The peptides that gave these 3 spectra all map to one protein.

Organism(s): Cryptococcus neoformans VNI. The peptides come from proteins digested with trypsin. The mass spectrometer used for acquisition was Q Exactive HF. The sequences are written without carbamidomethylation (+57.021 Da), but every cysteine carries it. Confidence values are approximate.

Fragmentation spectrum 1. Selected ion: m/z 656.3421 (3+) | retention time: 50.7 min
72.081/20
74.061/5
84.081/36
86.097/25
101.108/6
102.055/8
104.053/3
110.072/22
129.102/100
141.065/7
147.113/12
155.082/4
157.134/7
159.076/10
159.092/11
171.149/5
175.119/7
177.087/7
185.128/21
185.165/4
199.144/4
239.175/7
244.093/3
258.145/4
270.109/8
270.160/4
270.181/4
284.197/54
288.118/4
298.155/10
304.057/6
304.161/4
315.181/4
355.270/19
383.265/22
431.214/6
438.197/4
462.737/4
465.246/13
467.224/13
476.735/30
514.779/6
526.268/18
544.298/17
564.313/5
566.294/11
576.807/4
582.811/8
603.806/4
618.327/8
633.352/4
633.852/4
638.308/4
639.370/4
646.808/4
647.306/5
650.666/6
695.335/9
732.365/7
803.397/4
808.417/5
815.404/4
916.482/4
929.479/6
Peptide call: KWSGNELHVLANNAGTQK [confident]
Assigned peaks: 72.081 is V immonium, 74.061 is y1(2+), 84.081 is K-NH3 immonium, 86.097 is L/I immonium, 101.108 is a1, 102.055 is E immonium, 110.072 is H immonium, 129.102 is y1-H2O, 147.113 is y1, 159.092 is W immonium, 258.145 is y2-NH3, 284.197 is VLA internal, 298.155 is b2-NH3, 315.181 is b2, 476.735 is b8(2+), 526.268 is b9(2+), 576.807 is y11(2+), 582.811 is b10(2+), 618.327 is y6, 633.352 is y12(2+), 633.852 is y12(2+) M+1, 650.666 is p-NH3(3+), 732.365 is y7, 803.397 is y8, 815.404 is b7, 916.482 is y9

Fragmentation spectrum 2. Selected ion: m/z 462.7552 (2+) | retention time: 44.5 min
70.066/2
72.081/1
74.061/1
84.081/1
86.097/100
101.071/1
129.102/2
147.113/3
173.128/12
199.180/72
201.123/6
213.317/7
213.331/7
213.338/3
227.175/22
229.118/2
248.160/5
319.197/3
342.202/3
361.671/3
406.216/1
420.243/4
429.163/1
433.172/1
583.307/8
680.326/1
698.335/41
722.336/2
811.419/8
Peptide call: LLDYTATK [confident]
Assigned peaks: 74.061 is T immonium, 84.081 is K-NH3 immonium, 86.097 is L/I immonium, 129.102 is y1-H2O, 147.113 is y1, 199.180 is a2, 201.123 is LD-CO internal, 227.175 is b2, 229.118 is LD internal, 248.160 is y2, 319.197 is y3, 342.202 is b3, 406.216 is y7(2+), 420.243 is y4, 583.307 is y5, 680.326 is y6-H2O, 698.335 is y6, 811.419 is y7

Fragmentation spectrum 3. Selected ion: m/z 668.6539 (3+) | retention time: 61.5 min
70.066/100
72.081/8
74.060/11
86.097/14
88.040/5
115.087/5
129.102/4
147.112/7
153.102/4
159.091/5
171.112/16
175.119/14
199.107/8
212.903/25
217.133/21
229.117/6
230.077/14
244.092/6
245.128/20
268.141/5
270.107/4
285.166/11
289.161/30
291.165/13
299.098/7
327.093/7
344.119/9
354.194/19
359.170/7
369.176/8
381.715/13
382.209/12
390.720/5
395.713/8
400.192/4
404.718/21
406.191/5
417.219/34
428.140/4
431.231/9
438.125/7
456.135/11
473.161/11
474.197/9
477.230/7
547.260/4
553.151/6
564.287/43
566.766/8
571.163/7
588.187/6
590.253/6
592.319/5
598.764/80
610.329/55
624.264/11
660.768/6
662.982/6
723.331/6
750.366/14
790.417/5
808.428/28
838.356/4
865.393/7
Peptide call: QRPLDPTPFNDVM[Oxidation]ADGSK [confident]
Assigned peaks: 70.066 is P immonium, 72.081 is V immonium, 74.060 is y1(2+), 86.097 is L/I immonium, 88.040 is D immonium, 129.102 is y1-H2O, 147.112 is y1, 171.112 is PT-CO internal, 199.107 is PT internal, 217.133 is PF-CO internal, 229.117 is LD internal, 244.092 is ADG internal, 245.128 is PF internal, 268.141 is b2-NH3, 285.166 is b2, 291.165 is y3, 354.194 is b6(2+), 359.170 is PFN internal, 395.713 is b7-H2O(2+), 404.718 is b7(2+), 406.191 is y4, 474.197 is PFND internal, 477.230 is y5, 566.766 is y11-CH4SO(2+), 590.253 is y11-NH3(2+), 592.319 is b5-H2O, 598.764 is y11(2+), 610.329 is b5, 624.264 is y6, 662.982 is p-NH3(3+), 723.331 is y7, 790.417 is b7-H2O, 808.428 is b7, 838.356 is y8
Probable second peptide in the scan: GGDNEDWFQNR (2+), giving 175.119 is y1, 230.077 is b3, 289.161 is y2, 344.119 is b4, 417.219 is y3, 473.161 is b5, 564.287 is y4, 588.187 is b6, 750.366 is y5, 865.393 is y6

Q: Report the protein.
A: Glucose and ribitol dehydrogenase (CNAG_00984, J9VLN0).

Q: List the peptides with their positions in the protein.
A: QRPLDPTPFNDVMADGSK (32-49), KWSGNELHVLANNAGTQK (135-152), LLDYTATK (208-215).

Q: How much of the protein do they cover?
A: Together they cover 44 out of 305 residues (14%).